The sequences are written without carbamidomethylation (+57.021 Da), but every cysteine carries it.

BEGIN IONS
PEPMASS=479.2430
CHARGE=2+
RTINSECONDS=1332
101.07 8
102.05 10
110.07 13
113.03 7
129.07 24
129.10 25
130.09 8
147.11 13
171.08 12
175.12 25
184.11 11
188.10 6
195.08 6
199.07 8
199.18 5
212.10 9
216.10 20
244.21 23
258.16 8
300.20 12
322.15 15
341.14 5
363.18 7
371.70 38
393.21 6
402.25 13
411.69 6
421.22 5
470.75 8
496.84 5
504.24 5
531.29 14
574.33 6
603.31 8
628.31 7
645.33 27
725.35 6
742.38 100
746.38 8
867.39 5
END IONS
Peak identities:
  102.05 imm. E
  175.12 y1
  184.11 internal-NP-CO
  188.10 a2
  199.07 b2-NH3
  212.10 internal-NP
  216.10 b2
  341.14 internal-PNE
  363.18 y6-NH3^2
  371.70 y6^2
  402.25 y3
  531.29 y4
  628.31 y5-NH3
  645.33 y5
  725.35 y6-NH3
  742.38 y6
Call: TNPNELNR (secure)
Modified residues: none | Calculated monoisotopic mass: 956.4676 Da | Error: +4.1 ppm | Backbone bonds with an ion: 5 of 7 | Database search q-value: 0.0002 | From protein: EH domain-containing protein (EHI_010300, C4LYS7) | Protein's organism: Entamoeba histolytica | Precursor neutral mass: 956.471 Da

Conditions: The sample comes from Entamoeba histolytica HM-1:IMSS. Experimental condition: strain: HM-1:IMSS; material: trophozoites; genotype: empty vector (pEhEx-HA mock); treatment: DSP crosslinking; medium: BIS medium; extract: anti-HA co-immunoprecipitation eluate. Cleaved with trypsin. The experiment used Orbitrap Fusion Lumos as its mass spectrometer.